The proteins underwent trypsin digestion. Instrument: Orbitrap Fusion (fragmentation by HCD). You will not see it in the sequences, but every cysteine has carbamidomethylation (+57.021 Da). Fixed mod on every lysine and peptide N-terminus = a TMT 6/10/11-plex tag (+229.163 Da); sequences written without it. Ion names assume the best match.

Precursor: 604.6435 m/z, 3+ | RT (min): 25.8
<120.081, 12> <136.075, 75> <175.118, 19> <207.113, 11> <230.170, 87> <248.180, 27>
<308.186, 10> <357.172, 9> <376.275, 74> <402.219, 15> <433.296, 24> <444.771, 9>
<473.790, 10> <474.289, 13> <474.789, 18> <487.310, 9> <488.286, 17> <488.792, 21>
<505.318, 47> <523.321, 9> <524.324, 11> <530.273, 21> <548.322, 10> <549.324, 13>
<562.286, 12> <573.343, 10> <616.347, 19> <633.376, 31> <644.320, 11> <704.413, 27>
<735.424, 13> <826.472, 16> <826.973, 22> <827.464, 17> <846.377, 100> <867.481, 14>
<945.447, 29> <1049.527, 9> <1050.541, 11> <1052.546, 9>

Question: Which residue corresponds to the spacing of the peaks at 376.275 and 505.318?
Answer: The difference is 129.043, which corresponds to glutamate (E), residue mass 129.043.

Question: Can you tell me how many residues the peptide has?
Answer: 12 amino acid residues.

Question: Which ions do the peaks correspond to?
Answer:
376.275,y1
505.318,y2
633.376,y3
704.413,y4
867.481,y5
402.219,b2
530.273,b3
644.320,b4
846.377,b6
945.447,b7
487.310,y2-H2O
616.347,y3-NH3
308.186,y3-H2O^2
136.075,imm(Y)
230.170,cleaved tag

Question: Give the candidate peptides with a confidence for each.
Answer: GDQNSDVYAQEK
Confidence: 0.99
Could also be: none in contention

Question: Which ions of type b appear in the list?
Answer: b2, b3, b4, b6 and b7.